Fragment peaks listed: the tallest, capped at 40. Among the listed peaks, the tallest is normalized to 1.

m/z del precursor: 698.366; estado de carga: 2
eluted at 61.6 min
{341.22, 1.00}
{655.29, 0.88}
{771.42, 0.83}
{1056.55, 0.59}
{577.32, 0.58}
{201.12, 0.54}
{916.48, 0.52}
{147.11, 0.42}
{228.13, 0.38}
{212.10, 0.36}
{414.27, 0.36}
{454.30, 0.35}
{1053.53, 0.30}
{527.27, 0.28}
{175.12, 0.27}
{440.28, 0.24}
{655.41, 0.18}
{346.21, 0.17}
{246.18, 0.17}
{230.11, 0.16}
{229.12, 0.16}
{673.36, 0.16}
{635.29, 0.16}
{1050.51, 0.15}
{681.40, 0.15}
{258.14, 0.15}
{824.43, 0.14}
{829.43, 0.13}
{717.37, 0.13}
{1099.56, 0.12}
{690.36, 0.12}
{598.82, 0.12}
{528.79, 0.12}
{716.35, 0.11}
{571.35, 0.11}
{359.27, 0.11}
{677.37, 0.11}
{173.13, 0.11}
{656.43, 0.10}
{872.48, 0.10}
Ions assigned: [(147.11, "y_1"), (346.21, "y_3"), (716.35, "y_7"), (829.43, "y_8"), (916.48, "y_9"), (1053.53, "y_10"), (527.27, "y_10^2"), (230.11, "b_2"), (824.43, "b_8"), (1050.51, "b_10"), (258.14, "y_2-NH3"), (212.10, "b_2-H2O")]
First choice: [+43.0058]-SVIHSLGSPEAQK
Match confidence: 75%
Also possible: something else (25%)
Precursor neutral mass: 1394.717 Da

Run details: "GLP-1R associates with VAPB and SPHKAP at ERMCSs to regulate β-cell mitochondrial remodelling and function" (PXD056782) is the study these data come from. Sample origin: Rattus norvegicus. Enzyme used for proteolysis: trypsin. Recorded with HCD fragmentation (instrument: Q Exactive).